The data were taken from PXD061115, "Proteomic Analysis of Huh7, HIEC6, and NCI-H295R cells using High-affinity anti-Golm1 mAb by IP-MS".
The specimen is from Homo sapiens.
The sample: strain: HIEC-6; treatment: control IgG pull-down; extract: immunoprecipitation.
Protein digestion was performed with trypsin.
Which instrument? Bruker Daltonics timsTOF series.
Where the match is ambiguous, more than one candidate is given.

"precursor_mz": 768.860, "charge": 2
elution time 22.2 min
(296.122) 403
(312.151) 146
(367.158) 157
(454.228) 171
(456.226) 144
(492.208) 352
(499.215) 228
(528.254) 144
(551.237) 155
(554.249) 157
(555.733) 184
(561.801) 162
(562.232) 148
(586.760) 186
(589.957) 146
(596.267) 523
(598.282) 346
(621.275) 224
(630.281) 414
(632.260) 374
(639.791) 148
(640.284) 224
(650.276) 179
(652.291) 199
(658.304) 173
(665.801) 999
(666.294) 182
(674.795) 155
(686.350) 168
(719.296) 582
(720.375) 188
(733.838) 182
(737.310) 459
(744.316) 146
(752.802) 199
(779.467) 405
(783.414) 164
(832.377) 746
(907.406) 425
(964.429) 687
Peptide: [Delta:H(2)C(2)]-YASGSSASLGGPESAVA
Confidence: low
Runners-up: none
Fragment matches: 832.377 -> b9-H2O; 964.429 -> b11; 719.296 -> b8-H2O; 737.310 -> b8; 907.406 -> b10; 632.260 -> b7-H2O; 492.208 -> b5; 650.276 -> b7